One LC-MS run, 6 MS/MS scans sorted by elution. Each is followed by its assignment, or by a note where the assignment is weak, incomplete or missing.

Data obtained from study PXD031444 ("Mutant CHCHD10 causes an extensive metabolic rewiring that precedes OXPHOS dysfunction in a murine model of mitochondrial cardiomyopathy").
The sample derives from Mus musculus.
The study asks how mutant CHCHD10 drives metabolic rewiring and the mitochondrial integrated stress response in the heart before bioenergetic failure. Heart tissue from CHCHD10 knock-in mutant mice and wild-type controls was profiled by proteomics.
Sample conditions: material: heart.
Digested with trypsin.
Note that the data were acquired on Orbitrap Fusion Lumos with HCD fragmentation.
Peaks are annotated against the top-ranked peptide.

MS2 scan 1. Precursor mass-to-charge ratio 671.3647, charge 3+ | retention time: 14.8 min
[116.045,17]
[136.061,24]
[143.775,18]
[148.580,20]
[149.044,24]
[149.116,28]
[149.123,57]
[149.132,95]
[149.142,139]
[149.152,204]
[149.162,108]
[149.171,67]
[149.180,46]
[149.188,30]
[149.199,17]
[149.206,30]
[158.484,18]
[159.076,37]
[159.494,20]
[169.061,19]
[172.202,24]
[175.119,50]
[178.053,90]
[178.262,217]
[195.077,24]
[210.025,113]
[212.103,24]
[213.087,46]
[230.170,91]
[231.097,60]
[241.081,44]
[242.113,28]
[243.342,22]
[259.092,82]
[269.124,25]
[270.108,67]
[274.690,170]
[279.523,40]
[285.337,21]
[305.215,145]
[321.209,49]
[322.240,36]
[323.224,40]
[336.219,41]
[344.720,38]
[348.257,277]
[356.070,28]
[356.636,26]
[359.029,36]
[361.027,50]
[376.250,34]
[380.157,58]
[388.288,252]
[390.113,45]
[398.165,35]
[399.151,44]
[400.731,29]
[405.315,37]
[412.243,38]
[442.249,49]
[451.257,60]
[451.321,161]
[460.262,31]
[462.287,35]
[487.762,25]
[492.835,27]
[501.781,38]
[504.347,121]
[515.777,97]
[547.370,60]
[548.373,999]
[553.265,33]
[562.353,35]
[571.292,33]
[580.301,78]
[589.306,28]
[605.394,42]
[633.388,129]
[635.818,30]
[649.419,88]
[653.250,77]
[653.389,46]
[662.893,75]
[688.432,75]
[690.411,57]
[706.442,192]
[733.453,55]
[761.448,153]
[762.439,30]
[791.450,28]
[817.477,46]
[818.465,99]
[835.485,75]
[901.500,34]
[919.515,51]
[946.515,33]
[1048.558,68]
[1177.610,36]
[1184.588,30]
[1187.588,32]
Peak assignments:
mz,ion
451.321,y1 +K[TMTpro]
548.373,y2 +P
274.690,y2^2
649.419,y3 +T
706.442,y4 +G
835.485,y5 +E
504.347,b2 +K[TMTpro]A
633.388,b3 +E
690.411,b4 +G
761.448,b5 +A
818.465,b6 +G
919.515,b7 +T
460.262,b7^2
1048.558,b8 +E
1177.610,b9 +E
589.306,b9^2
688.432,y4-H2O
344.720,y4-H2O^2
817.477,y5-H2O
946.515,y6-H2O
400.731,b6-H2O^2
901.500,b7-H2O
451.257,b7-H2O^2
515.777,b8-H2O^2
580.301,b9-H2O^2
405.315,a1
605.394,a3
733.453,a5
159.076,internal GT
213.087,internal TE-H2O
231.097,internal TE
241.081,internal EE-H2O
259.092,internal EE
305.215,intact tag
Proposed sequence: K[TMTpro]AEGAGTEEEGTPK[TMTpro] (confidence 0.98)
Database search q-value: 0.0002; Precursor neutral mass: 2011.072 Da

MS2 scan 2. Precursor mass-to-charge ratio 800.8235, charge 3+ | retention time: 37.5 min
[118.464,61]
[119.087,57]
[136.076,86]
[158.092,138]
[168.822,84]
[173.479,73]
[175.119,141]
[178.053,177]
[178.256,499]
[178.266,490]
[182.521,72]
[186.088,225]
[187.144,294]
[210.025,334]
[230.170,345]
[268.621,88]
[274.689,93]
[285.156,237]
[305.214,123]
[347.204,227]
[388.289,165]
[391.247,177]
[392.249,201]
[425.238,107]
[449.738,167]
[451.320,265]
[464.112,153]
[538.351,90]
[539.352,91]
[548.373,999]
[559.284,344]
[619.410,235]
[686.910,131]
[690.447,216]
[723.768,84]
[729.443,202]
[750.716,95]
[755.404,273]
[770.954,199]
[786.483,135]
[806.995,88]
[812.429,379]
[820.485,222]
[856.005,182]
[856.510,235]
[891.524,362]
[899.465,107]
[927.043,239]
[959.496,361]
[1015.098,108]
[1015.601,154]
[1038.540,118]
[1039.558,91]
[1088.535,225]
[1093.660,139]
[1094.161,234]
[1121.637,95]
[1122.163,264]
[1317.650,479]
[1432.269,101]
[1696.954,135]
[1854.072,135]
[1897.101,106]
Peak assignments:
mz,ion
451.320,y1 +K[TMTpro]
548.373,y2 +P
274.689,y2^2
619.410,y3 +A
690.447,y4 +A
1093.660,y15^2
729.443,y15^3
686.910,b9^2
770.954,b11^2 +PA
820.485,b12^2 +V
856.005,b13^2 +A
891.524,b14^2 +A
927.043,b15^2 +A
187.144,a2
305.214,intact tag
856.510,b13^2+i
1094.161,y15^2+i
Proposed sequence: TIPITREEK[TMTpro]PAVAAAPK[TMTpro] (confidence 0.99)
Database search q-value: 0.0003; Precursor neutral mass: 2399.449 Da

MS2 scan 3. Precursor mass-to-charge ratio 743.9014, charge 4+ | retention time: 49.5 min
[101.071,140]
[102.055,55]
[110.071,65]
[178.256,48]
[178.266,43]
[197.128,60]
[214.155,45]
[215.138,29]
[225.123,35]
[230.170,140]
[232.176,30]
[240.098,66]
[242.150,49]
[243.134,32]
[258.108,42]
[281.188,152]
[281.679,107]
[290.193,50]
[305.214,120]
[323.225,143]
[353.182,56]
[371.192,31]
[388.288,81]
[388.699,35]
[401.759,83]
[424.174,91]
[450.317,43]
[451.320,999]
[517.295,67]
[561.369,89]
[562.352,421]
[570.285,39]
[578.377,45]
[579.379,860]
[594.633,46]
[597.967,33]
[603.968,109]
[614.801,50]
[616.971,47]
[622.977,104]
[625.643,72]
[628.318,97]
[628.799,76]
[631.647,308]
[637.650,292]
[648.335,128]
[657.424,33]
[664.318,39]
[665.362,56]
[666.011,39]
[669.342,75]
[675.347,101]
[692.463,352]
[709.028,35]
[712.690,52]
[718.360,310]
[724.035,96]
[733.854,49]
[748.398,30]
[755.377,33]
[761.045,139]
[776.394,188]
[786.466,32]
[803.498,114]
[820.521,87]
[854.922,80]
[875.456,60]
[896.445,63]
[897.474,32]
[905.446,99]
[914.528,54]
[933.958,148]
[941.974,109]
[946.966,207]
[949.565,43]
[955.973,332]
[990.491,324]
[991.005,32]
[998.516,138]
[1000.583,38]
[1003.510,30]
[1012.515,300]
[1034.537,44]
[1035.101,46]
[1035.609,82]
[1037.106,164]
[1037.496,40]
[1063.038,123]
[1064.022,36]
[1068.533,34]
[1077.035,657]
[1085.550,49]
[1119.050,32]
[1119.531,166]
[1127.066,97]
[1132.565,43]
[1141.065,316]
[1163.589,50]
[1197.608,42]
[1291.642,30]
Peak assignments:
mz,ion
451.320,y1 +K[TMTpro]
579.379,y2 +Q
290.193,y2^2
692.463,y3 +L
820.521,y4 +Q
949.565,y5 +E
665.362,b3 +[TMTpro]-QTM
776.394,b4 +Q[Ammonia-loss]
875.456,b5 +V
990.491,b6 +D
1119.531,b7 +E
628.799,b8^2 +H
664.318,b9^2 +A
854.922,b12^2 +RPQ
570.285,b12^3
905.446,b13^2 +T
603.968,b13^3
955.973,b14^2 +T
637.650,b14^3
1012.515,b15^2 +L
675.347,b15^3
1077.035,b16^2 +E
718.360,b16^3
1141.065,b17^2 +Q
761.045,b17^3
1197.608,b18^2 +L
561.369,y2-H2O
562.352,y2-NH3
281.679,y2-NH3^2
803.498,y4-NH3
517.295,b2-NH3
648.335,b3-NH3
733.854,b10-NH3^2
896.445,b13-H2O^2
946.966,b14-H2O^2
1003.510,b15-H2O^2
748.398,a4
197.128,internal TL-H2O
214.155,internal QL-CO
215.138,internal TL
225.123,internal LE-H2O
240.098,internal EQ-H2O
242.150,internal QL
243.134,internal LE
258.108,internal EQ
353.182,internal LEQ-H2O
371.192,internal LEQ
101.071,immonium Q
102.055,immonium E
110.071,immonium H
305.214,intact tag
Proposed sequence: [TMTpro]-QTMQ[Ammonia-loss]VDEHARPQTTLEQLQK[TMTpro] (confidence 0.45) / [TMTpro]-Q[Ammonia-loss]TMQVDEHARPQTTLEQLQK[TMTpro] (confidence 0.30)
Precursor neutral mass: 2971.576 Da

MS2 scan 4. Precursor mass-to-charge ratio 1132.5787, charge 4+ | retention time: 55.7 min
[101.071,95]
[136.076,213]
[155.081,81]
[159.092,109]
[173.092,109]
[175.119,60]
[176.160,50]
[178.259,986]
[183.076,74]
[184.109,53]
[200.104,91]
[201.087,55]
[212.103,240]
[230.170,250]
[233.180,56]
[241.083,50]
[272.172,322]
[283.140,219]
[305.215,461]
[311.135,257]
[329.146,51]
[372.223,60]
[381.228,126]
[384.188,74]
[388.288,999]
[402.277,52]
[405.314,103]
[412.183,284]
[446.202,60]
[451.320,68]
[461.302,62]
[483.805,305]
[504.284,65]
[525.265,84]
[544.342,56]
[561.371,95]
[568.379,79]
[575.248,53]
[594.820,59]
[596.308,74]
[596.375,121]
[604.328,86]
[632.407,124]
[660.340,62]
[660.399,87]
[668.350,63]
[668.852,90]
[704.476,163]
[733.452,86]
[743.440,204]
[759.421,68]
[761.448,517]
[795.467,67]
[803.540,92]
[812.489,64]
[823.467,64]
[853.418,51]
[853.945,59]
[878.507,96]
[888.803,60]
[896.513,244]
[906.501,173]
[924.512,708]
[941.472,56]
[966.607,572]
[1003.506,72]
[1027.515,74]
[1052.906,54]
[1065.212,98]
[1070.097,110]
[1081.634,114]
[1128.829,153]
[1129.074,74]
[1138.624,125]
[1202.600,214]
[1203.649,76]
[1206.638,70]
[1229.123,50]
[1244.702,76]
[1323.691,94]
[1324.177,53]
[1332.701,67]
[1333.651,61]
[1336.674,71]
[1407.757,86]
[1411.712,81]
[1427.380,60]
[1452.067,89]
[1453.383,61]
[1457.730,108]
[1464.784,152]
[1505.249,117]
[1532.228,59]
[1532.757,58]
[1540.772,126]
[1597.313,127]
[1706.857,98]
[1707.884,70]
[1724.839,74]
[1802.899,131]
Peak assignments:
mz,ion
175.119,y1 +R
272.172,y2 +P
704.476,y3 +K[TMTpro]
803.540,y4 +V
402.277,y4^2
966.607,y5 +Y
483.805,y5^2
1081.634,y6 +D
1244.702,y7 +Y
1407.757,y8 +Y
1464.784,y9 +G
853.945,y11^2 +NQ
1070.097,y12^2 +K[TMTpro]
1138.624,y13^2 +H
759.421,y13^3
1411.712,y17^2
941.472,y17^3
1003.506,y18^3 +W
201.087,b2 +EA
329.146,b3 +Q
761.448,b4 +K[TMTpro]
381.228,b4^2
924.512,b5 +Y
1206.638,b8 +PNA
668.350,b9^2 +E
183.076,b2-H2O
311.135,b3-H2O
743.440,b4-H2O
372.223,b4-H2O^2
906.501,b5-H2O
594.820,b8-H2O^2
173.092,a2
733.452,a4
896.513,a5
283.140,internal PNA
412.183,internal PNAE
446.202,internal YPNA
525.265,internal PNAEL
596.308,internal PNAELA
632.407,internal AQK[TMTpro]
795.467,internal AQK[TMTpro]Y
101.071,immonium Q
136.076,immonium Y
159.092,immonium W
305.215,intact tag
668.852,b9^2+i
Proposed sequence: EAQK[TMTpro]YPNAELAWC[Carbamidomethyl]QEEHK[TMTpro]NQGYYDYVK[TMTpro]PR (confidence 0.99)
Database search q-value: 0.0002; Precursor neutral mass: 4526.286 Da

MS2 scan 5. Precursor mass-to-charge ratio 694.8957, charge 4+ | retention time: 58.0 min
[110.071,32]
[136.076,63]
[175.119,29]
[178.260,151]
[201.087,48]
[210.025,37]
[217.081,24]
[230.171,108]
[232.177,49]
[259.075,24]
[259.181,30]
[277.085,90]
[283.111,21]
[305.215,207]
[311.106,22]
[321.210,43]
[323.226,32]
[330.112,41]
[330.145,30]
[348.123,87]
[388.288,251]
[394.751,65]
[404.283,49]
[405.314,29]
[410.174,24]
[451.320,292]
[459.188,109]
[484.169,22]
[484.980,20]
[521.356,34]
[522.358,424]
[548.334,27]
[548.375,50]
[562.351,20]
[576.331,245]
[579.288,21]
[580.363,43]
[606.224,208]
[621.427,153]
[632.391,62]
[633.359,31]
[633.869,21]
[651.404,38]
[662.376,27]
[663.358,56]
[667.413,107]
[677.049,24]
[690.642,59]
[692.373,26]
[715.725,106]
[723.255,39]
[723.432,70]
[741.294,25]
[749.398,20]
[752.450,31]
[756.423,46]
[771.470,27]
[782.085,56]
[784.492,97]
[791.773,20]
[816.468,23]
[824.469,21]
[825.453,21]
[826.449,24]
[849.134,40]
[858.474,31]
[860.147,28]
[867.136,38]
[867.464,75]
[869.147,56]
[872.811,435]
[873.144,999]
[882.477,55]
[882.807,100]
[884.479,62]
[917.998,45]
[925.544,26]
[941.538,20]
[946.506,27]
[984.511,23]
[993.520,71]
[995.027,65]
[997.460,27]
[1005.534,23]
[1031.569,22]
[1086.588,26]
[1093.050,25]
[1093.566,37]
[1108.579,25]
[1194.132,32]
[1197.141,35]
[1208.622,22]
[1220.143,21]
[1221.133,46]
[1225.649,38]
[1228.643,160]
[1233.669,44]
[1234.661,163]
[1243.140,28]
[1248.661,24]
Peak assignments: no assignments
Proposed sequence: none found
Precursor neutral mass: 2775.554 Da

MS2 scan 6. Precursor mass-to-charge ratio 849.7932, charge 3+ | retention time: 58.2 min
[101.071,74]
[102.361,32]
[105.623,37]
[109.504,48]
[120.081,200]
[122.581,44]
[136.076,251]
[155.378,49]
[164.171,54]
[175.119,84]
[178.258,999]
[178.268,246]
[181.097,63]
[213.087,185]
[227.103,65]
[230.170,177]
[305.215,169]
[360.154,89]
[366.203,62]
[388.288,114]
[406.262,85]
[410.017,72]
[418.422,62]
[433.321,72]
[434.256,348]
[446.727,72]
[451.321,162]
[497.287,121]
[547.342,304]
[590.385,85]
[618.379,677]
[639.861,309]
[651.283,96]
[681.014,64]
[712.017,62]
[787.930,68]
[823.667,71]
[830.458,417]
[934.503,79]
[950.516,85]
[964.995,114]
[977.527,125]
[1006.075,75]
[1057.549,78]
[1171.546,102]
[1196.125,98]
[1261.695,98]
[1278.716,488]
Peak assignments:
mz,ion
175.119,y1 +R
1278.716,y8
639.861,y8^2
964.995,y13^2
434.256,b1 +[TMTpro]-E
547.342,b2 +L
618.379,b3 +A
830.458,b5 +PD
977.527,b6 +F
1261.695,y8-NH3
406.262,a1
590.385,a3
213.087,internal PD
227.103,internal PE
360.154,internal PDF
101.071,immonium Q
120.081,immonium F
136.076,immonium Y
305.215,intact tag
Proposed sequence: [TMTpro]-ELAPDFYQPGPEYQK[TMTpro]R with an M+1 precursor (confidence 0.90)
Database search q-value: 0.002; Precursor neutral mass: 2546.358 Da (M+1 peak)